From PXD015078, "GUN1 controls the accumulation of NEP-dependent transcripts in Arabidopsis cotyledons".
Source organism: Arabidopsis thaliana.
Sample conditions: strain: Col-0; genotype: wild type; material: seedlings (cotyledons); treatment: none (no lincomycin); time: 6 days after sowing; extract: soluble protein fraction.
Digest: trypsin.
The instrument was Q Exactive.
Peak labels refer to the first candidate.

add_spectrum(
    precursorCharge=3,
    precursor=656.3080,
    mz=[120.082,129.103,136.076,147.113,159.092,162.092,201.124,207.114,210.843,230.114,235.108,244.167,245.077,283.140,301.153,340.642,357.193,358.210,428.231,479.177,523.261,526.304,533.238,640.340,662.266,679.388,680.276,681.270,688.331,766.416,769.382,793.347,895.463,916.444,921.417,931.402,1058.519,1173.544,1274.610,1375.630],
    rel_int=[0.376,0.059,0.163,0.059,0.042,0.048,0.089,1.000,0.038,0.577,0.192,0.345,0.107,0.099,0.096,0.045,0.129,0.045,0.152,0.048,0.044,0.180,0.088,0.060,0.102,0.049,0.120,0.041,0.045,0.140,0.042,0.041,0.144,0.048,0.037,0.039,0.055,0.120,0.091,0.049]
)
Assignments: {"y1+": 147.113, "y2+": 244.167, "y6+": 679.388, "y7+": 766.416, "y8+": 895.463, "y9+": 1058.519, "y10+": 1173.544, "y11+": 1274.610, "y12+": 1375.630, "y12++": 688.331, "b2+": 235.108, "b4+": 479.177, "y1-H2O+": 129.103, "a2+": 207.114, "int(ED)": 245.077, "immonium F": 120.082, "immonium Y": 136.076}
Candidate sequences:
#1 SFEDITTDYESGQLHPK (secure)
Theoretical neutral mass: 1965.8956 Da; Precursor mass error: +3.3 ppm; Bond coverage: 11 of 16